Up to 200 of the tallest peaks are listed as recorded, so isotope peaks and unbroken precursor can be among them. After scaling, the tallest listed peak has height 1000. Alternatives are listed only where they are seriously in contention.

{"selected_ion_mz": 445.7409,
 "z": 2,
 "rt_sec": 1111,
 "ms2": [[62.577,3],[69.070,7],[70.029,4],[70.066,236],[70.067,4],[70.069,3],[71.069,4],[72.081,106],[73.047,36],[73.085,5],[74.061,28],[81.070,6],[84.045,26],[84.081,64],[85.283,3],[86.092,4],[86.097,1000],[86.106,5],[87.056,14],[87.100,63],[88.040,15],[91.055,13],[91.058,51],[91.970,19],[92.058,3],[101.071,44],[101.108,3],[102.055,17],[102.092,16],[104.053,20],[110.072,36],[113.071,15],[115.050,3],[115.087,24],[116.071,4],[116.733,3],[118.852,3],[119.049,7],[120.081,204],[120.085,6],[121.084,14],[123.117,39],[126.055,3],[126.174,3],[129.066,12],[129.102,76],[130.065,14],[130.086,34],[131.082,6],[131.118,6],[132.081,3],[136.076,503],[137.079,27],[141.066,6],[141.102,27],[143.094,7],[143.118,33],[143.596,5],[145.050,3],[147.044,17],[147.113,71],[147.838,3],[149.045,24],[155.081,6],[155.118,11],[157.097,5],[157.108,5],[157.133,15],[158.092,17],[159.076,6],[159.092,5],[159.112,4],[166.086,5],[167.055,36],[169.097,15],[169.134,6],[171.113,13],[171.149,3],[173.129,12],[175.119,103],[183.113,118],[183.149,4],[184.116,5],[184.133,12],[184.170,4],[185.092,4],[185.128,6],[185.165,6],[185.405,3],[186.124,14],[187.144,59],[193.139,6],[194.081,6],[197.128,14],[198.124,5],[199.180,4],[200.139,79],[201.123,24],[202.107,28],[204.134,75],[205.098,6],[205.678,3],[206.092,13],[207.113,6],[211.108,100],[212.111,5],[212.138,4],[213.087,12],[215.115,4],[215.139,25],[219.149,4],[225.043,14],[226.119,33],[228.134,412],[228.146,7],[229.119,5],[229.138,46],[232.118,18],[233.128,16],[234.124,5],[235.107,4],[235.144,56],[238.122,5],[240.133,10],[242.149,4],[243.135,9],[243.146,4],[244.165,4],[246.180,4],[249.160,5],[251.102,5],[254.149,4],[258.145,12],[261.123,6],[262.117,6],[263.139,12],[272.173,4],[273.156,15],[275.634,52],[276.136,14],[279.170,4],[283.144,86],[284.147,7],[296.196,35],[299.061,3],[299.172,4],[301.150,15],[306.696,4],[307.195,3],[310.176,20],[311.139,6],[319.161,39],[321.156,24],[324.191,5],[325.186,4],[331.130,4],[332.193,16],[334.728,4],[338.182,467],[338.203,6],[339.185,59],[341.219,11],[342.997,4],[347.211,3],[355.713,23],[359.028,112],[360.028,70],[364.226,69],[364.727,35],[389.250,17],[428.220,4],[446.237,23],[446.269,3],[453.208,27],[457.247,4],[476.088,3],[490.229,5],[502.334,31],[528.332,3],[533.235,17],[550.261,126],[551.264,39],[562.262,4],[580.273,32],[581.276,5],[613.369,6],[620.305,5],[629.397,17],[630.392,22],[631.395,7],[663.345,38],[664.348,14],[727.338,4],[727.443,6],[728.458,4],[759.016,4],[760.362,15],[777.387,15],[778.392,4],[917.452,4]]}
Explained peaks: y1 = 175.119; y2 = 338.182; y3 = 453.208; y4 = 550.261; y4²⁺ = 275.634; y5 = 663.345; y6 = 777.387; b2 = 228.134; b3 = 341.219; y1-H2O = 157.108; y1-NH3 = 158.092; y2-NH3 = 321.156; y4-NH3 = 533.235; y6-NH3 = 760.362; b2-NH3 = 211.108; b3-NH3 = 324.191; a2 = 200.139; int. PD-CO = 185.092; int. PD = 213.087; int. NLP = 325.186; imm P = 70.066; imm L/I = 86.097; imm N = 87.056; imm D = 88.040; imm Y = 136.076; imm P isotope = 71.069; imm L/I isotope = 87.100; imm Y isotope = 137.079; b2-NH3 isotope = 212.111; b2 isotope = 229.138; y4²⁺ isotope = 276.136; y2 isotope = 339.185; y4 isotope = 551.264; y5 isotope = 664.348; y6 isotope = 778.392
Peptide matches:
  LNLPDYR, 99%
Modified residues: none
Calculated monoisotopic mass: 889.4658 Da
Error: +1.7 ppm
Backbone bonds with an ion: 6 of 6
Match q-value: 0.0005
Measured neutral mass: 889.467 Da

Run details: The sample was digested using trypsin. Acquisition details: instrument Q Exactive, fragmentation HCD.